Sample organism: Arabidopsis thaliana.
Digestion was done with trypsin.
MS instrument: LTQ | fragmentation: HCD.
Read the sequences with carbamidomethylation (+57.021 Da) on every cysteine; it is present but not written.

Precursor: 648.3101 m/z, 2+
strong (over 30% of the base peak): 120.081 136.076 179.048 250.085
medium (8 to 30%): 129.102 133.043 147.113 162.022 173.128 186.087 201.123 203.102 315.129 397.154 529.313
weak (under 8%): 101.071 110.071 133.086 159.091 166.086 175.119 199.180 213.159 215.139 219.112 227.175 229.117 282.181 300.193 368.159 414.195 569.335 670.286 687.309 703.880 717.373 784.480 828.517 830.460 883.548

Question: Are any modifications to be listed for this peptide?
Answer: No, nothing to report.

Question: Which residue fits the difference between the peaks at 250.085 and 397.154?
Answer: Difference 147.069, in line with phenylalanine (F) (residue mass 147.068).

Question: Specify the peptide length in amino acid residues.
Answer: It has 11 residues.

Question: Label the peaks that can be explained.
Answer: 179.05 y1+ +C | 250.09 y2+ +A | 397.15 y3+ +F | 227.18 b2+ +LL | 687.31 b6+ | 670.29 b6-NH3+ | 199.18 a2+ | 186.09 internal NA | 213.16 internal LV | 219.11 internal FA | 414.20 internal DNAL | 120.08 F immonium | 133.04 C(cam) immonium

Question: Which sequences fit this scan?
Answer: LLCDNALVFAC
Conf.: near certain

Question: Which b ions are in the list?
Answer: b2 and b6.

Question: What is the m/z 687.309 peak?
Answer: You are looking at b6+ at m/z 687.309, which corresponds to the first 6 residues (LLCDNA), charge 1+.